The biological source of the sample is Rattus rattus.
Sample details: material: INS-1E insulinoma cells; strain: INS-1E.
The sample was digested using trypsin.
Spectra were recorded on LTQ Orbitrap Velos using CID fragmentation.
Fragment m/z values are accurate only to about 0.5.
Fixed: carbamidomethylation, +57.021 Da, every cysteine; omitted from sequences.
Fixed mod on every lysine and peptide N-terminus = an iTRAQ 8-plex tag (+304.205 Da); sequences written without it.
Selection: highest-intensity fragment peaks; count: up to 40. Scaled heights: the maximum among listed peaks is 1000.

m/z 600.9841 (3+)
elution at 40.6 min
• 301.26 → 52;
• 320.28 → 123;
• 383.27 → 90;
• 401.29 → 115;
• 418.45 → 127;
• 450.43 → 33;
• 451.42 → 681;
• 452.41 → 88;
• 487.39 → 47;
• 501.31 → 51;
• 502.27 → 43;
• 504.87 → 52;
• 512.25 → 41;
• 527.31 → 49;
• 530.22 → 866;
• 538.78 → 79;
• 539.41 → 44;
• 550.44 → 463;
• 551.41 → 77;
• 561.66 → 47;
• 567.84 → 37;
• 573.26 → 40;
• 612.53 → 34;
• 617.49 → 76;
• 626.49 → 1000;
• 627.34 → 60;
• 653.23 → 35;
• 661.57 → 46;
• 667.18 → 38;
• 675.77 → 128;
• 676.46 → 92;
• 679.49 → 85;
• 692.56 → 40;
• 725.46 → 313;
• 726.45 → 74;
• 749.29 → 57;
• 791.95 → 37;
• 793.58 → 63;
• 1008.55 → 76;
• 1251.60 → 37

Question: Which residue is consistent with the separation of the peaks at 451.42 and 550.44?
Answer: The gap comes to 99.02. The residue that fits is valine (V), residue mass 99.07.

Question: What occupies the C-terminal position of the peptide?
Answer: K, that is, lysine.

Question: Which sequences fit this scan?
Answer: LCM[Oxidation]PDANEVK
ID confidence: secure
Other contenders: nothing close

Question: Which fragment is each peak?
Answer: 418.45 b1, 451.42 y1, 452.41 y1 13C, 504.87 b6++, 538.78 y7++, 550.44 y2, 551.41 y2 13C, 612.53 y8++, 617.49 b8-H2O++, 626.49 b8++, 661.57 y3-H2O, 675.77 b9++, 679.49 y3, 692.56 y9++, 725.46 b3, 726.45 b3 13C, 793.58 y4, 1008.55 b6, 1251.60 b8

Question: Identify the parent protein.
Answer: Inositol polyphosphate 5-phosphatase OCRL (Ocrl, D3ZGS3, Rattus norvegicus), residues 428 to 437.

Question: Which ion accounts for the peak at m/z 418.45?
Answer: At m/z 418.45: b1, corresponding to the first residue (L), charge 1+.